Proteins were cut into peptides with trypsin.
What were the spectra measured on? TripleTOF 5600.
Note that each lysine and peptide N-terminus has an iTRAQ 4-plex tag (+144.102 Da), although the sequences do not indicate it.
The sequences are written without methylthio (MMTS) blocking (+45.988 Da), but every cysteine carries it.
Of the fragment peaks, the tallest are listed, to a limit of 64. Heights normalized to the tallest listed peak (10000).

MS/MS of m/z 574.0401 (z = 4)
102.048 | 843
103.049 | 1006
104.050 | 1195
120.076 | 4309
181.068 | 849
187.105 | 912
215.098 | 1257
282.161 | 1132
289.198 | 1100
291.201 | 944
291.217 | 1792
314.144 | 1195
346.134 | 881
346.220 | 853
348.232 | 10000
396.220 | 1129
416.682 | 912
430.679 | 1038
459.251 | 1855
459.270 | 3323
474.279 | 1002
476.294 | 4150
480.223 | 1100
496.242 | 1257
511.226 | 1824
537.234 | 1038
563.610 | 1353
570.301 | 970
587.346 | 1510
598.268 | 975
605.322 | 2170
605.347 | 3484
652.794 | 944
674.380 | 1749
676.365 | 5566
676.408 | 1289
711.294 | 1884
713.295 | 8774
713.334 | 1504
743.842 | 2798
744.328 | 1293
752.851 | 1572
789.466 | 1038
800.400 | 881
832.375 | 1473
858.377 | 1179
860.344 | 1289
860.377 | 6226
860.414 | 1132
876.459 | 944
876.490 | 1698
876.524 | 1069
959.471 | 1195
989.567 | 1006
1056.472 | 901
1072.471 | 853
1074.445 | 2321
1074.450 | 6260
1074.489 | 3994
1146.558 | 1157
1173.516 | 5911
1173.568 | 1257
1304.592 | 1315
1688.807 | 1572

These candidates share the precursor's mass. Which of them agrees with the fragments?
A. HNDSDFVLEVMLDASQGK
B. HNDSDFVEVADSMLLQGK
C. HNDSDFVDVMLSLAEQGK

It's C: HNDSDFVDVMLSLAEQGK.

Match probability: 99%
Assignments:
mz,ion
291.217,y1+
348.232,y2+
430.679,b6++
459.270,y3-NH3+
476.294,y3+
480.223,b7++
598.268,b4+
605.347,y4+
652.794,b10++
676.365,y5+
713.295,b5+
743.842,b12-H2O++
744.328,b12-NH3++
752.851,b12++
789.466,y6+
860.377,b6+
876.490,y7+
989.567,y8+
1074.450,b8+
1173.516,b9+
1304.592,b10+
1688.807,b14+